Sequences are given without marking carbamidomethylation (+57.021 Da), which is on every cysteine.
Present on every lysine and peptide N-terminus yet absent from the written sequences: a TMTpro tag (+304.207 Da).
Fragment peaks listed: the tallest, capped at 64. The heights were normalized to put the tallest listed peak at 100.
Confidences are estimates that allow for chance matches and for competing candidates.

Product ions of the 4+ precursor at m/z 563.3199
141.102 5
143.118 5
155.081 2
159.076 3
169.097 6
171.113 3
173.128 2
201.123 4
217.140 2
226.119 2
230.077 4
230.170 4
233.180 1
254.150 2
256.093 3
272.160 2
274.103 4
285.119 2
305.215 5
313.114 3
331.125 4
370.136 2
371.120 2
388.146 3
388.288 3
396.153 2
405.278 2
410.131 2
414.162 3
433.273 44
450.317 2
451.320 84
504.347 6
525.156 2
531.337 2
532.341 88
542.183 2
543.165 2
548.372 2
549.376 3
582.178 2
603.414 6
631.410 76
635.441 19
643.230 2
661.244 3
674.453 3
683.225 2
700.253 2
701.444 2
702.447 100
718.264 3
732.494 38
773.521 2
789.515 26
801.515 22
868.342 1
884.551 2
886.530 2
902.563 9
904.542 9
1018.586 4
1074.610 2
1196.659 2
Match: QVVAVTGDGTNDGPALK
Posterior probability: 99%
Mods: only the fixed ones | Backbone bonds with an ion: 13 of 16 | Observed mass: 2249.250 Da | Order not shown by the fragments: G7-D8, G9-T10, A15-L16
Fragment ions:
141.10	int PA-CO
143.12	int VA-CO
155.08	int GP
159.08	int TG
169.10	int PA
171.11	int VA
173.13	int VT-CO
201.12	int VT
226.12	int GPA
230.08	int ND
254.15	int AVT-H2O
256.09	int TGD-H2O
272.16	int AVT
274.10	int TGD
305.22	tag ion
313.11	int TND-H2O
331.13	int TND
388.15	int DGTN
405.28	a1+
433.27	b1+
451.32	y1+
504.35	a2+
532.34	b2+
603.41	a3+
631.41	b3+
635.44	y3+
674.45	a4+
702.45	b4+
732.49	y4+
773.52	a5+
789.52	y5+
801.52	b5+
884.55	b6-H2O+
886.53	y6-H2O+
902.56	b6+
904.54	y6+
1018.59	y7+
1074.61	b8+

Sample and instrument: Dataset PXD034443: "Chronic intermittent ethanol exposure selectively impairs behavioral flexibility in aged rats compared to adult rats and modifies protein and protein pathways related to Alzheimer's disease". The specimen is from Rattus norvegicus. Conditions of this sample: material: hippocampus; time: young adult (8 weeks old at start); tmt mix: ethanol gavage and water gavage rats; fraction: 1. Proteins were cut into peptides with trypsin. The instrument was Q Exactive HF.